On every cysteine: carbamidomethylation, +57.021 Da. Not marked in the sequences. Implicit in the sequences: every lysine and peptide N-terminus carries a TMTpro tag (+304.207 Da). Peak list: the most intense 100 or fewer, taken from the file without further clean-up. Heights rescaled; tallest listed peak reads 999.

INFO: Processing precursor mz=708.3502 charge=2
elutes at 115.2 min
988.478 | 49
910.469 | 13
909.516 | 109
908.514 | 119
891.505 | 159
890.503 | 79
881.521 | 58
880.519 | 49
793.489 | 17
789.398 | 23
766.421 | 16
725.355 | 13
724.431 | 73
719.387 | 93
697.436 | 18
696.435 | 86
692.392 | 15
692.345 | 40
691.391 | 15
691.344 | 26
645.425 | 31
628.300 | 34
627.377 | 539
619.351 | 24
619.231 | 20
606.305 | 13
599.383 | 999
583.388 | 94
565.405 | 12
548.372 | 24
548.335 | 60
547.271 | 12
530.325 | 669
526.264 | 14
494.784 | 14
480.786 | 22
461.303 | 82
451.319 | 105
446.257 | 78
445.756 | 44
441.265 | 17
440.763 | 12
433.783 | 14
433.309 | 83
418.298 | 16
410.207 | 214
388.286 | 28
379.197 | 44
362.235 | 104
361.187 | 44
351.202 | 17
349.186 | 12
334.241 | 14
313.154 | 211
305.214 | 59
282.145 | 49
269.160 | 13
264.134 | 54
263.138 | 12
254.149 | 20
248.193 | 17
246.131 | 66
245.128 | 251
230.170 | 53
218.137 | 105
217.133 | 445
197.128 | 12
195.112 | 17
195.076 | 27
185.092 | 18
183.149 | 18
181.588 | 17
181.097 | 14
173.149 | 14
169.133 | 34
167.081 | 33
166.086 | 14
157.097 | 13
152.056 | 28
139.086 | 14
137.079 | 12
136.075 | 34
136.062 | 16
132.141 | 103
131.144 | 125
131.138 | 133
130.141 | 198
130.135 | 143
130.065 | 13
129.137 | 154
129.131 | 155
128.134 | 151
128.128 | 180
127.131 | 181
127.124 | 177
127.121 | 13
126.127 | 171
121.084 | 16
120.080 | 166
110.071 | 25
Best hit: GVS(+79.97)PPPSPFF - 99%
Modifications: phosphorylation on S3 | Formula: C59[13C]7H96N11[15N]2O19P | Theoretical neutral mass: 1414.6859 Da | Precursor error: -0.0 ppm | Matched intensity: 55% | Bonds covered: 7 of 9 | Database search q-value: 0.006 | Taxon: Mus musculus | Peptide ends: one end was not made by the enzyme
What each peak is: 530.325 b3-H3PO4, 627.377 b4-H3PO4, 410.207 y3, 313.154 y2, 130.141 reporter, 127.131 reporter, 128.128 reporter, 127.124 reporter, 126.127 reporter, 120.080 immonium F, 129.131 reporter, 129.137 reporter, 128.134 reporter, 130.135 reporter, 131.138 reporter, 131.144 reporter, 908.514 b7-H3PO4, 909.516 b7-H3PO4 iso1, 362.235 b1, 132.141 reporter, 433.309 a2, 461.303 b2, 724.431 b5-H3PO4, 305.214 whole tag, 264.134 PPS-H2O internal, 282.145 PPS internal, 988.478 b7-H2O, 379.197 PPPS internal, 628.300 b3, 691.344 y6, 121.084 immonium F iso1, 166.086 y1, 526.264 PPSPF internal, 334.241 a1, 127.121 reporter, 725.355 b4

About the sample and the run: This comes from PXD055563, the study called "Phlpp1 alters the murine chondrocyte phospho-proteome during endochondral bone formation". The sample material stems from Mus musculus. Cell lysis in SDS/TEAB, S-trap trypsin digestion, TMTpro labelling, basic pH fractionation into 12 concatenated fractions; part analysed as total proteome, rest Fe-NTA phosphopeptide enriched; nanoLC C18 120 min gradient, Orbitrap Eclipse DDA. Sample details: material: chondrocytes; extract: phosphopeptide enriched (Fe-NTA); fraction: 11. The digestion used trypsin.